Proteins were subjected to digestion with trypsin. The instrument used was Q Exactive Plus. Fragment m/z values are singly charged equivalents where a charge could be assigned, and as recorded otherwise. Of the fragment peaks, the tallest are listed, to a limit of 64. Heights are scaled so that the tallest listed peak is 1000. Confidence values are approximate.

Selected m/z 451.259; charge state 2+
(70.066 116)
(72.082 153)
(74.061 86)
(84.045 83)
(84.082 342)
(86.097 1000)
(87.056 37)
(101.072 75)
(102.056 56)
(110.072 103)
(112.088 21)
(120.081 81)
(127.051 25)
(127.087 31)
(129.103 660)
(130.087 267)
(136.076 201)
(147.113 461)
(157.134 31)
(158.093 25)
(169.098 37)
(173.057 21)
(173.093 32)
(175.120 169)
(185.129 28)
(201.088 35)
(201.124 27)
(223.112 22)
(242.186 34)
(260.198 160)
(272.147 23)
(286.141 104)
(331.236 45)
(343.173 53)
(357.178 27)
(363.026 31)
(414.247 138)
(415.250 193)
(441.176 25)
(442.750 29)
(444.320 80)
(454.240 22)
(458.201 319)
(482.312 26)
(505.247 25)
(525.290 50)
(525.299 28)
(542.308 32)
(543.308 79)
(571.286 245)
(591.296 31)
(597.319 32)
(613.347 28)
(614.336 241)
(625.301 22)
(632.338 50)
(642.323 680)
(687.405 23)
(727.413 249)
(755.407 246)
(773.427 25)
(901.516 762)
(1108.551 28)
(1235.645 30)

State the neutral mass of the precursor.
Neutral mass: 900.503 Da; formula: (m/z − 1.00728) × 2.

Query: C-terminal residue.
Lysine (K)

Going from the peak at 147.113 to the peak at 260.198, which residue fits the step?
Peak-to-peak difference 113.085; matches leucine or isoleucine (L/I), residue mass 113.084.

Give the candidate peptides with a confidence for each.
RADDIALK, 99%

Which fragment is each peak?
Imm-K-NH3 = 84.08, Imm-L/I = 86.10, Imm-R-NH3 = 112.09, y1-H2O = 129.10, y1-NH3 = 130.09, y1 = 147.11, internal IA-CO = 157.13, internal IA = 185.13, y2-H2O = 242.19, y2 = 260.20, y3 = 331.24, b3 = 343.17, b4-NH3 = 441.18, prec-NH3 2+ = 442.75, y4 = 444.32, b4 = 458.20, b5 = 571.29, b6-NH3 = 625.30, b6 = 642.32, a7 = 727.41, b7 = 755.41, prec = 901.52

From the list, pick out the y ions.
y1, y2, y3 and y4.